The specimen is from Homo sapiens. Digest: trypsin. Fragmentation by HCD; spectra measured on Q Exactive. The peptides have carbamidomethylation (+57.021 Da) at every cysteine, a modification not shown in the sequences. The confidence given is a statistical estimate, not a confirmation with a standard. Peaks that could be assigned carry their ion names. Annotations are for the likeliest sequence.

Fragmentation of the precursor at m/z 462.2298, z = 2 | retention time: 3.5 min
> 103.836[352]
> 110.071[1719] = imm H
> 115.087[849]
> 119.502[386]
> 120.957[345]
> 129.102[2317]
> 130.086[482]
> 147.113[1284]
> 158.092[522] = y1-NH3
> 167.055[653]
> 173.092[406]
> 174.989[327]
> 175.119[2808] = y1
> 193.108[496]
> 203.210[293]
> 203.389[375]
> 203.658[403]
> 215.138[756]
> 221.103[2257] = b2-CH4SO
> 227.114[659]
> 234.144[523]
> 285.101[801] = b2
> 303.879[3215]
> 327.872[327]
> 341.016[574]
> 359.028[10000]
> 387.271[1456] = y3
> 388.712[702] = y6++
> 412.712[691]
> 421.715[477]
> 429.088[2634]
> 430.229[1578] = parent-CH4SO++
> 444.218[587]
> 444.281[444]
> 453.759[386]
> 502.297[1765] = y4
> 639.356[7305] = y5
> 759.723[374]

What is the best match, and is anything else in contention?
{"M[+15.9949]HHDIVR": 0.99}

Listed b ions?
b2.

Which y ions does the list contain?
y1, y3, y4, y5 and y6.

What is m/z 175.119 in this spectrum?
The ion at m/z 175.119 is y1, corresponding to the last residue (R), charge 1+.

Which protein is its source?
Neurogenic locus notch homolog protein 1 (NOTCH1, P46531), residues 2105 to 2111 (other genes whose proteins hold it: 1).